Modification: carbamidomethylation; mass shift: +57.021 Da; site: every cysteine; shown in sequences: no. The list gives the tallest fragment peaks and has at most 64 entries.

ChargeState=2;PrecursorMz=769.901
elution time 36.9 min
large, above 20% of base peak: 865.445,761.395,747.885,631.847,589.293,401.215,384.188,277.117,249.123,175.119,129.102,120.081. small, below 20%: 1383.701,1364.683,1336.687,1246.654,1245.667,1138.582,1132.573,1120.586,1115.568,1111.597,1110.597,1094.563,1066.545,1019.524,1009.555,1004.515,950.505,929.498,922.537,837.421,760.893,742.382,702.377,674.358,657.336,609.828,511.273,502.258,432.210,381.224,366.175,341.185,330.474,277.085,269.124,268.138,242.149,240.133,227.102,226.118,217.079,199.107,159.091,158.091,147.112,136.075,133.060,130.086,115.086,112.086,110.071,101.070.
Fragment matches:
* 101.07 = Q immonium
* 112.09 = R-NH3 immonium
* 120.08 = F immonium
* 136.08 = Y immonium
* 158.09 = y1-NH3
* 175.12 = y1
* 199.11 = internal TP
* 227.10 = internal PE
* 242.15 = internal IQ
* 249.12 = a2
* 277.12 = b2
* 384.19 = y3-NH3
* 401.22 = y3
* 502.26 = y4
* 511.27 = y8²⁺
* 589.29 = y5
* 631.85 = y10²⁺
* 657.34 = b5-NH3
* 674.36 = b5
* 702.38 = y6
* 760.89 = precursor-H2O²⁺
* 761.40 = precursor-NH3²⁺
* 837.42 = b6
* 865.45 = y7
* 950.51 = b7
* 1004.52 = y8-NH3
* 1019.52 = b8-H2O
* 1110.60 = a9
* 1111.60 = a9 iso1
* 1120.59 = b9-H2O
* 1132.57 = y9-NH3
* 1138.58 = b9
* 1245.67 = y10-NH3
* 1336.69 = a11
* 1364.68 = b11
Possible sequences:
- FEIQRYLSTPER (prob. 99%)
Mods: none
Calculated monoisotopic mass: 1537.7889 Da
Backbone bonds with an ion: 8 of 11
Precursor neutral mass: 1537.787 Da
Order not fixed by the main ion series: F1-E2, I3-Q4, P10-E11

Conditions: Recorded for this sample: run type: standard. Tandem mass spectra were obtained by HCD. The peptides are synthetic standards.